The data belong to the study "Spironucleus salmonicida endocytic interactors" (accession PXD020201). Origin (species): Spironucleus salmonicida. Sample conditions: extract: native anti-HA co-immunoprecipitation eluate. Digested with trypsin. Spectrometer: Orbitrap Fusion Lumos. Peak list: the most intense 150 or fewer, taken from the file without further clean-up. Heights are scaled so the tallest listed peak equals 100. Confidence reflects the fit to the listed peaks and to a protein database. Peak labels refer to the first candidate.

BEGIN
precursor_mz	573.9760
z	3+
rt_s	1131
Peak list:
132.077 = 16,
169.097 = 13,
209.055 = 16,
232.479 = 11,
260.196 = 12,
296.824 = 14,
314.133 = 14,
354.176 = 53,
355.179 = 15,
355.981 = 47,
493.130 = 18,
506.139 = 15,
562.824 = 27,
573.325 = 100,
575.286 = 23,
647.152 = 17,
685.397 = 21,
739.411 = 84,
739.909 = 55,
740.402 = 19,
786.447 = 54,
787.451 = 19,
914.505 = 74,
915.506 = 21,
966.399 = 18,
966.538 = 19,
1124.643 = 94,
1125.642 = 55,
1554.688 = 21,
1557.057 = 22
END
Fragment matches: 685.40 y6, 786.45 y7 +T, 914.51 y8 +Q, 1124.64 y10 +PL, 562.82 y10 2+, 739.41 y14 2+, 169.10 int(PA), 354.18 int(PAAN), 355.18 int(PAAN) 13C, 739.91 y14 2+ 13C, 787.45 y7 13C, 915.51 y8 13C, 1125.64 y10 13C
Matches: {"NQPAANPLQTSTPRPK": 0.90}
Formula: C73H122N24O24
Intensity explained: 59%
Backbone bonds with an ion: 5 of 15
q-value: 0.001
Source protein: Uncharacterized protein (SS50377_10138, V6M7T1)
Residues: 362-377
Protein's organism: Spironucleus salmonicida
Measured neutral mass: 1718.906 Da